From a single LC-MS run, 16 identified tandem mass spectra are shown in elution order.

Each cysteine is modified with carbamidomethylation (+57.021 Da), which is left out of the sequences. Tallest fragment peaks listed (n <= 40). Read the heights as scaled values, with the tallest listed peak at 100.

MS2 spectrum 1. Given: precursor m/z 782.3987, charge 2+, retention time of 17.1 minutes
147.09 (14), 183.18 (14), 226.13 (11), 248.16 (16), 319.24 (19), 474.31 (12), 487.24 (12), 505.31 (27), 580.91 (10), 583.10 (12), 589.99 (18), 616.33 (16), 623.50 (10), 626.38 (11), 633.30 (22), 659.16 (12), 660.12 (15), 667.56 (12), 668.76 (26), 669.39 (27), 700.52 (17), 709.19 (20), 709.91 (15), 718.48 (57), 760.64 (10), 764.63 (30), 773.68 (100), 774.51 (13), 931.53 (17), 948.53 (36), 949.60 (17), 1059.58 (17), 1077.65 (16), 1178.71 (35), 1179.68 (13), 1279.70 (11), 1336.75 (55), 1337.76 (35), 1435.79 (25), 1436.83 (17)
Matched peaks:
ion	m/z
y1	147.09
y2	248.16
y3	319.24
y5	505.31
y6	633.30
y9	948.53
y10	1077.65
y11	1178.71
y11(2+)	589.99
y12	1279.70
y13	1336.75
y14	1435.79
y14(2+)	718.48
b6	616.33
b9	931.53
b10	1059.58
b12(2+)	623.50
y11-18(2+)	580.91
b5 or y5-18	487.24
precursor-18(2+)	773.68
y9+i	949.60
y11+i	1179.68
y13+i	1337.76
y14+i	1436.83
Suggested sequence: KVGTTEGEEKGEATK (prob. 99%)

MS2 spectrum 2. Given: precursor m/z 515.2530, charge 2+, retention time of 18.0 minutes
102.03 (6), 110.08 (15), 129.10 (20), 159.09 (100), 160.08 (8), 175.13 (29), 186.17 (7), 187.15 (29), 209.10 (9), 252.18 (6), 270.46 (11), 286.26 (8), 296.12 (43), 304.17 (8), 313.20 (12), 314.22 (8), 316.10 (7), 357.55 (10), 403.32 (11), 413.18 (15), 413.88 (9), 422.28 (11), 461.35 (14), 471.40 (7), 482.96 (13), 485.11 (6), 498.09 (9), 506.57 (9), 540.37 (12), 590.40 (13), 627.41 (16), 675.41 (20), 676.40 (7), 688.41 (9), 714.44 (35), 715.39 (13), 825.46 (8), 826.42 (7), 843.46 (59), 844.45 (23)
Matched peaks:
ion	m/z
y1	175.13
y2	304.17
y3	403.32
y4	540.37
y5	627.41
y6	714.44
y7	843.46
y7(2+)	422.28
b2	187.15
b3	316.10
y2-18	286.26
y7-18	825.46
a2	159.09
precursor-18(2+)	506.57
Imm-H	110.08
y6+i	715.39
y7+i	844.45
Suggested sequence: SVESSHVER (prob. 99%)

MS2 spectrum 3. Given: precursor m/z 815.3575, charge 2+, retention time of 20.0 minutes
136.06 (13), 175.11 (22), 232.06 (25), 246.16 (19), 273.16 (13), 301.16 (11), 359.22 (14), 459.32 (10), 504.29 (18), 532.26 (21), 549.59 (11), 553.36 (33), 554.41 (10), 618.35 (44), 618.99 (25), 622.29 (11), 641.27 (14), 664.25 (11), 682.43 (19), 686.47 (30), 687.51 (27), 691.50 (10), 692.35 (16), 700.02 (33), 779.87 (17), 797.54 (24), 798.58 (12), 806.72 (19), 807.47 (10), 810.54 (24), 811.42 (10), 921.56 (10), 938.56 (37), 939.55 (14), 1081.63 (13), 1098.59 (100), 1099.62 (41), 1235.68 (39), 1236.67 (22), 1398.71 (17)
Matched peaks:
ion	m/z
y1	175.11
y2	246.16
y3	359.22
y5	553.36
y6	682.43
y7	810.54
y8	938.56
y9	1098.59
y10	1235.68
y10(2+)	618.35
y11	1398.71
y11(2+)	700.02
y12(2+)	779.87
b2	232.06
b4	532.26
b5	692.35
y8-17	921.56
y9-17	1081.63
a4	504.29
a5	664.25
precursor-18(2+)	806.72
Imm-Y	136.06
y5+i	554.41
y7+i	811.42
y8+i	939.55
y9+i	1099.62
y10+i	1236.67
Suggested sequence: ACYHCQQEGHIAR (prob. 99%)

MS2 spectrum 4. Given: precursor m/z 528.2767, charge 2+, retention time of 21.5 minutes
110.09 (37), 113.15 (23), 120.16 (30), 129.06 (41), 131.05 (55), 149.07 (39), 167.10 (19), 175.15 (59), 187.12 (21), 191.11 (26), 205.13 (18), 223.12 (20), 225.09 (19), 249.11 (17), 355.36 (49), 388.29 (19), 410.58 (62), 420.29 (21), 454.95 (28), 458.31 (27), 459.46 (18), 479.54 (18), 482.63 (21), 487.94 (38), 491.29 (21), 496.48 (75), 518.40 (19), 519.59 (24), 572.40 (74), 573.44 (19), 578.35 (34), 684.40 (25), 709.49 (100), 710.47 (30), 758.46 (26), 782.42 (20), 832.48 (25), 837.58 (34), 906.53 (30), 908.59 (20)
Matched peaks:
ion	m/z
y1	175.15
y4	458.31
y5	572.40
y6	709.49
y6(2+)	355.36
y7	837.58
y8	908.59
y8(2+)	454.95
b7	782.42
a1	120.16
a2	191.11
precursor-18(2+)	519.59
Imm-H	110.09
y5+i	573.44
y6+i	710.47
Suggested sequence: M[Oxidation]AQHNALVR (prob. 99%)

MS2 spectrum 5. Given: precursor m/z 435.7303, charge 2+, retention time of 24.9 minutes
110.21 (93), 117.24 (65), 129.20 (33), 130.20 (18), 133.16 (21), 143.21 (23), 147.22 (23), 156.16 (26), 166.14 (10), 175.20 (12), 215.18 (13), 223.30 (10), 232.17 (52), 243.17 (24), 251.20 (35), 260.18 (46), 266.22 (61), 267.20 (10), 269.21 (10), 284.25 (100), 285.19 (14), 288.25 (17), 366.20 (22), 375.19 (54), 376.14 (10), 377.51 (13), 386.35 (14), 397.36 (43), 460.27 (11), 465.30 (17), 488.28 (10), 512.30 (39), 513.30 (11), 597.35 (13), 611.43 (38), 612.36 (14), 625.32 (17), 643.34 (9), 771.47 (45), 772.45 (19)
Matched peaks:
ion	m/z
y1	147.22
y2	284.25
y3	397.36
y4	512.30
y5	611.43
y6	771.47
y6(2+)	386.35
b2	260.18
y1-18	129.20
y2-18	266.22
a2	232.17
Imm-H	110.21
y4+i	513.30
y5+i	612.36
y6+i	772.45
Suggested sequence: VCVDIHK (prob. 99%)

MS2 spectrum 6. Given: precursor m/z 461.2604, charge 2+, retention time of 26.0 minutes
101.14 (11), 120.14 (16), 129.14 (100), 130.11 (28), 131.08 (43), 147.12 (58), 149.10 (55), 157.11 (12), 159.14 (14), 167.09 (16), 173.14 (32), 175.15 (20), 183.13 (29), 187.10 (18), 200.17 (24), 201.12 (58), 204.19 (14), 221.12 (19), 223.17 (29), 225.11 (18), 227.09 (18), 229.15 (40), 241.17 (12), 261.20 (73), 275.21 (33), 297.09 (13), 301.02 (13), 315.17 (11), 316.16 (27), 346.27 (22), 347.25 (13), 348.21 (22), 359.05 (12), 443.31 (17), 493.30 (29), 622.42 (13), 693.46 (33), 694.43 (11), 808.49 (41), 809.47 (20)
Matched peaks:
ion	m/z
y1	147.12
y2	275.21
y3	346.27
y4	493.30
y5	622.42
y6	693.46
y7	808.49
b2	229.15
y1-18	129.14
a2	201.12
Imm-F	120.14
y6+i	694.43
y7+i	809.47
Suggested sequence: LDAEFAKK (prob. 99%)

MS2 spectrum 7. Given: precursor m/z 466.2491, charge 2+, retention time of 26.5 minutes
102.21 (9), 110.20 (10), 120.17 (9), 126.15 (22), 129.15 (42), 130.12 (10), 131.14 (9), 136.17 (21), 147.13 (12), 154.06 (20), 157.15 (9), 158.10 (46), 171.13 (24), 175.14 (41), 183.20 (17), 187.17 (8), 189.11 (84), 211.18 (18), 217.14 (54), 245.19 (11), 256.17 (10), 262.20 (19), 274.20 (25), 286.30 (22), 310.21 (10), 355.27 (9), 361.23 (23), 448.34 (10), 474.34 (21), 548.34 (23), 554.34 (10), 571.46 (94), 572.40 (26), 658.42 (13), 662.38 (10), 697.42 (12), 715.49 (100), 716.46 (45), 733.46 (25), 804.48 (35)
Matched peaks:
ion	m/z
y1	175.14
y2	262.20
y4	474.34
y5	571.46
y5(2+)	286.30
y6	658.42
y7	715.49
b2	217.14
b3	274.20
y1-18	157.15
y1-17	158.10
y2-17	245.19
y7-18	697.42
b3-18	256.17
a2	189.11
y3 or b4	361.23
y5+i	572.40
y7+i	716.46
Suggested sequence: SEGSPLVSR (prob. 99%)

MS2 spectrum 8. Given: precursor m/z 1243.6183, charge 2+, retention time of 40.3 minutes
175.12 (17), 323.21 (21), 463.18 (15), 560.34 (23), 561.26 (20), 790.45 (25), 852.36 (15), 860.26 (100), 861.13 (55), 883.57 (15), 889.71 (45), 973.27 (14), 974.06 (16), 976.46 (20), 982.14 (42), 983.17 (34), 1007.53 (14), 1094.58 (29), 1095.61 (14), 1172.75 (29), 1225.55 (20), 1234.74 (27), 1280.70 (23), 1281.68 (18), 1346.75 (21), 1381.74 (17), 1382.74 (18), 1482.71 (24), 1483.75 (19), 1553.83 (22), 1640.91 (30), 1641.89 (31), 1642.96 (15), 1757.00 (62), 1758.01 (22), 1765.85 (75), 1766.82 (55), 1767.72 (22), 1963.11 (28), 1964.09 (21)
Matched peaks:
ion	m/z
y1	175.12
y8	790.45
y9	889.71
y10	976.46
y12	1172.75
y14	1346.75
y18	1757.00
precursor-18(2+)	1234.74
y18+i	1758.01
Suggested sequence: SNISLSQPNAQSSPVSVGATGSNQR (prob. 90%)

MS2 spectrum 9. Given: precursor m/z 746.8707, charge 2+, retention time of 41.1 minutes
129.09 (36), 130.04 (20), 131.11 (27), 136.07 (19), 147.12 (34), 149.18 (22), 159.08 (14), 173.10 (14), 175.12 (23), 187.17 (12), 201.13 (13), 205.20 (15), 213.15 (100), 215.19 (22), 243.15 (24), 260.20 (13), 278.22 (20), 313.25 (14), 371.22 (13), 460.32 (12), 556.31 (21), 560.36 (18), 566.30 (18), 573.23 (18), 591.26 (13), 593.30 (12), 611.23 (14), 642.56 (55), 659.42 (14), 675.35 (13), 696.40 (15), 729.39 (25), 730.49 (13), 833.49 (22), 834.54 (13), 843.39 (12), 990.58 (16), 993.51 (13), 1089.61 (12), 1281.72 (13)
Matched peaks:
ion	m/z
y1	147.12
y2	278.22
y6	696.40
y7	833.49
b2	243.15
y1-18	129.09
y2-18	260.20
y5-18	591.26
a2	215.19
y7+i	834.54
Suggested sequence: LEGNFVHSTMVMK (prob. 90%)

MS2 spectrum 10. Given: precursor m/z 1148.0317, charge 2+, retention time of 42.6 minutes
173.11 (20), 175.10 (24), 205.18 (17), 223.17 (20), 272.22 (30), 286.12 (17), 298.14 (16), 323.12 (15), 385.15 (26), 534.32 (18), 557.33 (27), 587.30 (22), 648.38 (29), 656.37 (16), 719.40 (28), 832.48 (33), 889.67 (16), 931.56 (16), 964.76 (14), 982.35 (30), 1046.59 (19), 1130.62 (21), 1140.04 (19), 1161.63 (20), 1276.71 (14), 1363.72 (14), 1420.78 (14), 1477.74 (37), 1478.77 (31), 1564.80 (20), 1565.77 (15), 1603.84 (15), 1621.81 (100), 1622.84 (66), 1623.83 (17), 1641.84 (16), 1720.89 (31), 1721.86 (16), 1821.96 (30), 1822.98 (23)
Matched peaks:
ion	m/z
y1	175.10
y5	534.32
y6	648.38
y7	719.40
y8	832.48
y9	931.56
y10	1046.59
y11	1161.63
y12	1276.71
y13	1363.72
y14	1420.78
y15	1477.74
y16	1564.80
y17	1621.81
y18	1720.89
y19	1821.96
b2	173.11
b3	272.22
y17-18	1603.84
b4-18	385.15
b6-18	557.33
b7-18	656.37
y15+i	1478.77
y16+i	1565.77
y17+i	1622.84
y18+i	1721.86
y19+i	1822.98
Suggested sequence: TAVMATVGSGGSDDDVLANGSQSR (prob. 99%)

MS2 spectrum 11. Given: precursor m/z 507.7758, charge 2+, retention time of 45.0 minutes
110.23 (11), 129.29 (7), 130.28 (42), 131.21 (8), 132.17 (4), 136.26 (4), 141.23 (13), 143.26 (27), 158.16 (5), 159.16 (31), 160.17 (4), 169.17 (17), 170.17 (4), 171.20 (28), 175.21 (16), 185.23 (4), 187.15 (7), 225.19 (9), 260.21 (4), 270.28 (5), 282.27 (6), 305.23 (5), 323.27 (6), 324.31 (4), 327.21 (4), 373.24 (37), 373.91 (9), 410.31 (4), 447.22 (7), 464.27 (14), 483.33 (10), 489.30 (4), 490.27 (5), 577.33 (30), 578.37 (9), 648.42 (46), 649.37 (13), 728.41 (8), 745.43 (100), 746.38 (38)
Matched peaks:
ion	m/z
y1	175.21
y3	464.27
y4	577.33
y5	648.42
y6	745.43
y6(2+)	373.24
b2	171.20
b3	270.28
y1-17	158.16
y3-17	447.22
y6-17	728.41
a2	143.26
a5	410.31
y4+i	578.37
y5+i	649.37
y6+i	746.38
Suggested sequence: GLVPALCER (prob. 99%)

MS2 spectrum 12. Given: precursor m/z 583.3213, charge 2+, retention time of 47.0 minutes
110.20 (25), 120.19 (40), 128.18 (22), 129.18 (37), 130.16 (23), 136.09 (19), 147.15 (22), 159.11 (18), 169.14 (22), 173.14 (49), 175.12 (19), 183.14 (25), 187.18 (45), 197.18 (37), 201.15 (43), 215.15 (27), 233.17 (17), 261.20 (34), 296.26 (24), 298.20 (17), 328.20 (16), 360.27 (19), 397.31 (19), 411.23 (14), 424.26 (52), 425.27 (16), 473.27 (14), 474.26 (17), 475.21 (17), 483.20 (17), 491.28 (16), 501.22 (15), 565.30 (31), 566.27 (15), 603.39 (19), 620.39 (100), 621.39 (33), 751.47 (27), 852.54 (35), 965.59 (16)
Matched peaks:
ion	m/z
y1	147.15
y2	261.20
y3	424.26
y5	620.39
y6	751.47
y7	852.54
y8	965.59
y8(2+)	483.20
b2	201.15
y1-18	129.18
y5-17	603.39
y8-18(2+)	474.26
b2-18	183.14
b3-18	296.26
b4-18	397.31
a2	173.14
Imm-Y	136.09
y3+i	425.27
y5+i	621.39
Suggested sequence: VTITMPVYNK (prob. 99%)

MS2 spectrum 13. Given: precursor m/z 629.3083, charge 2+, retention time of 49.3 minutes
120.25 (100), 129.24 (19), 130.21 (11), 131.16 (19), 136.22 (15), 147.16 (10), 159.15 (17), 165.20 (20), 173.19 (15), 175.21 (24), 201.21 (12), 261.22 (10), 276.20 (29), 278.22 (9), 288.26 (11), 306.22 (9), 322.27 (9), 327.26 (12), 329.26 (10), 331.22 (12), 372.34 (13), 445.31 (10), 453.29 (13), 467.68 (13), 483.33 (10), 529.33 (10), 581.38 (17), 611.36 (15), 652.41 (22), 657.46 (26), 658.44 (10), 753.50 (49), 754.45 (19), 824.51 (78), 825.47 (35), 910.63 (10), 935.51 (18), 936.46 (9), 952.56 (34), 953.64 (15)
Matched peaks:
ion	m/z
y1	175.21
y2	322.27
y3	453.29
y4	581.38
y5	652.41
y6	753.50
y7	824.51
y8	952.56
b2	159.15
b3	306.22
y8-17	935.51
b3-18	288.26
a2	131.16
a3	278.22
Imm-F	120.25
y6+i	754.45
y7+i	825.47
y8+i	953.64
Suggested sequence: SAFQATAQMFR (prob. 99%)

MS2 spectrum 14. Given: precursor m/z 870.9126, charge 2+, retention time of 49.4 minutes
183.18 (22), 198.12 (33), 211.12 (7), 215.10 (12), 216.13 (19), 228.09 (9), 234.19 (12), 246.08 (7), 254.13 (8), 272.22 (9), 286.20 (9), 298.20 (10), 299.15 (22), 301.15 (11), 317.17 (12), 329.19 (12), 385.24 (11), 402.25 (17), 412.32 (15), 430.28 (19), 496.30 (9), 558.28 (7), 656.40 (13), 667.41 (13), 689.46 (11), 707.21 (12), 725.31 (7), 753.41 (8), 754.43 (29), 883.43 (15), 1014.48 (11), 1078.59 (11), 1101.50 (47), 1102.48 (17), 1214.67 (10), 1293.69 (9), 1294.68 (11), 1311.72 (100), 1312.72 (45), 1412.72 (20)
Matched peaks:
ion	m/z
y2	234.19
y4	496.30
y6	667.41
y7	754.43
y8	883.43
y9	1014.48
y10	1101.50
y11	1214.67
y12	1311.72
y12(2+)	656.40
y13	1412.72
y13(2+)	707.21
b3	216.13
b4	329.19
b5	430.28
y12-18	1293.69
y12-17	1294.68
b3-18	198.12
b5-18	412.32
a4	301.15
a5	402.25
y10+i	1102.48
y12+i	1312.72
Suggested sequence: GSALTPISMESGNFDSK (prob. 99%)

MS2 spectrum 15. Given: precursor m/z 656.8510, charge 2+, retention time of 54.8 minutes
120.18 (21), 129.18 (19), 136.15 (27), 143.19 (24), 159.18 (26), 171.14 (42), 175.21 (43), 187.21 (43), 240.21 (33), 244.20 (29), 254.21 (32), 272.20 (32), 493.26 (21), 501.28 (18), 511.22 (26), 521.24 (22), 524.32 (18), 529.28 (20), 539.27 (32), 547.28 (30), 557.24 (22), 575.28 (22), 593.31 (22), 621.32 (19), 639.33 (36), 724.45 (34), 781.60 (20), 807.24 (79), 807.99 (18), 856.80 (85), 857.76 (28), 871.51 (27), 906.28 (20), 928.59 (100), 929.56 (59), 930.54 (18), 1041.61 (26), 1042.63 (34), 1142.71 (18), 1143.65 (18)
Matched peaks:
ion	m/z
y1	175.21
y4	524.32
y6	724.45
y7	871.51
y8	928.59
y9	1041.61
y10	1142.71
b2	171.14
b3	272.20
b3-18	254.21
a2	143.19
a3	244.20
Imm-F	120.18
Imm-Y	136.15
y8+i	929.56
Suggested sequence: VATLGFSLYGER (prob. 99%)

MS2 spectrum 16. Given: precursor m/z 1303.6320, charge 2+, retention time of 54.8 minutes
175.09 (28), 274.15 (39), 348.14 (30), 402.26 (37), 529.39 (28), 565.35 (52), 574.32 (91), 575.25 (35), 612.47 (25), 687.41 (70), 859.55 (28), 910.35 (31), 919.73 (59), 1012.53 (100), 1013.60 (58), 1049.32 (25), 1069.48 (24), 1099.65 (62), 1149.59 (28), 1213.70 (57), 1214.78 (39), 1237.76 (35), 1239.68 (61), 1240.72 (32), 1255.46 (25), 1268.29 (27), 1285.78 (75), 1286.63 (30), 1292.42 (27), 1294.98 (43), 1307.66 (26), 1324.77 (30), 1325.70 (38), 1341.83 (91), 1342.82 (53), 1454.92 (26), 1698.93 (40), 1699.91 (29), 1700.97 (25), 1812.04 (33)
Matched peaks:
ion	m/z
y1	175.09
y3	402.26
y5	574.32
y6	687.41
y9	1012.53
y10	1099.65
y11	1213.70
y12	1341.83
y13	1454.92
y15	1698.93
y16	1812.04
y2 or b2	274.15
precursor-18(2+)	1294.98
y5+i	575.25
y9+i	1013.60
y11+i	1214.78
y12+i	1342.82
y15+i	1699.91
Suggested sequence: LCTSVSM[Oxidation]LDEIQNSPEVLGDQVR (prob. 99%)

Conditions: Species sampled: Trypanosoma brucei. Experimental condition: strain: procyclic form 29-13; material: mitochondrial extract; extract: streptavidin pulldown of biotinylated proteins; genotype: RESC8-TurboID, RESC14 RNAi. Protease: trypsin. Spectra were acquired by HCD fragmentation; the instrument was Orbitrap Fusion Lumos. The fragment scans are low resolution (about ±0.5 m/z).